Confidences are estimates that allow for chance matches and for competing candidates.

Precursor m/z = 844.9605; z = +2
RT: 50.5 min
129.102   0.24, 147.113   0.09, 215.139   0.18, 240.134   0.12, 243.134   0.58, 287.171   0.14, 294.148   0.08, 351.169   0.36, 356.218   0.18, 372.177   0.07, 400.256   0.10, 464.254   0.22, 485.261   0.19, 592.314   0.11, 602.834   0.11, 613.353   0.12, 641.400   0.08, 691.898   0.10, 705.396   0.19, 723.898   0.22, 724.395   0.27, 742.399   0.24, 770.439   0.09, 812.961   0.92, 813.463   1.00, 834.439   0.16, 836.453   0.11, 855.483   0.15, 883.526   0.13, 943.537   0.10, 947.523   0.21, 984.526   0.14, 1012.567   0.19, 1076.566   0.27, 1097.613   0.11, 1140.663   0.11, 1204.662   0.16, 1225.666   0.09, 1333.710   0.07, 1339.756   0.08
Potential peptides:
1. LELEKELELQIGM(ox)K (almost certain)
PTMs: oxidation on M13; Chemical formula: C74H129N17O25S; Theoretical neutral mass: 1687.9066 Da; Backbone bonds with an ion: 12 of 13; Organism: Homo sapiens; Measured neutral mass: 1687.906 Da; Order not fixed by the main ion series: L1-E2
Interpreted peaks:
- y1-H2O, 129.102
- y1, 147.113
- a2, 215.139
- b2, 243.134
- y3-CH4SO, 287.171
- y2, 294.148
- y3, 351.169
- b3, 356.218
- ELE internal, 372.177
- y4-CH4SO, 400.256
- y4, 464.254
- b4, 485.261
- y5, 592.314
- y10++, 602.834
- b5, 613.353
- y6-CH4SO, 641.400
- y12-CH4SO++, 691.898
- y6, 705.396
- y12++, 723.898
- b6-H2O, 724.395
- b6, 742.399
- y7-CH4SO, 770.439
- precursor-CH4SO++, 812.961
- precursor-CH4SO++ isotope, 813.463
- y7, 834.439
- precursor-NH3++, 836.453
- b7, 855.483
- y8-CH4SO, 883.526
- y8, 947.523
- b8, 984.526
- y9-CH4SO, 1012.567
- y9, 1076.566
- b9, 1097.613
- y10-CH4SO, 1140.663
- y10, 1204.662
- b10, 1225.666
- y11, 1333.710

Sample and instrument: The sample is from Homo sapiens. The digesting enzyme was trypsin. Method used for fragmentation: HCD.